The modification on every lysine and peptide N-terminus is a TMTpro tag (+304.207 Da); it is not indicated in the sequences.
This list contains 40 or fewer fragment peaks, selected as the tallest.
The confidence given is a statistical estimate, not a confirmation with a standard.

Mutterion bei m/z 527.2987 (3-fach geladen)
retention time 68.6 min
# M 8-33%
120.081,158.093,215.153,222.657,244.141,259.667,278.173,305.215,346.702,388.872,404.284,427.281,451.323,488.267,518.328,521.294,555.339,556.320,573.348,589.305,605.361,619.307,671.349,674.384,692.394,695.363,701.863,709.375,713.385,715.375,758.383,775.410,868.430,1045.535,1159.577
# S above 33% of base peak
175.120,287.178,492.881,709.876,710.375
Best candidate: VNSSLSDELRR
Confidence: almost certain
Modifications: only the fixed ones
Molecular formula: C59[13C]7H115N19[15N]2O23
Precursor mass error: +5.8 ppm
Backbone bonds with an ion: 8 of 10
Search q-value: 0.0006
Observed mass: 1578.874 Da
Peaks accounted for:
mz,ion
158.093,y1-NH3
175.120,y1
222.657,y3(2+)
278.173,y4-H2O(2+)
287.178,y4(2+)
305.215,cleaved tag
404.284,b1
427.281,y3-NH3
488.267,y8(2+)
518.328,b2
521.294,parent-H2O(3+)
555.339,y4-H2O
556.320,y4-NH3
573.348,y4
605.361,b3
671.349,y5-NH3
674.384,b4-H2O
692.394,b4
758.383,y6-NH3
775.410,y6
1045.535,y9-NH3
1159.577,y10-NH3

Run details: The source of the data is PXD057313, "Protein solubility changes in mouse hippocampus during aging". The sample derives from Mus musculus. Sample details: run type: fraction series; material: hippocampus; fraction: 34. Enzymatic digestion was performed using trypsin. Spectra were acquired by HCD fragmentation; the instrument was Orbitrap Exploris 480.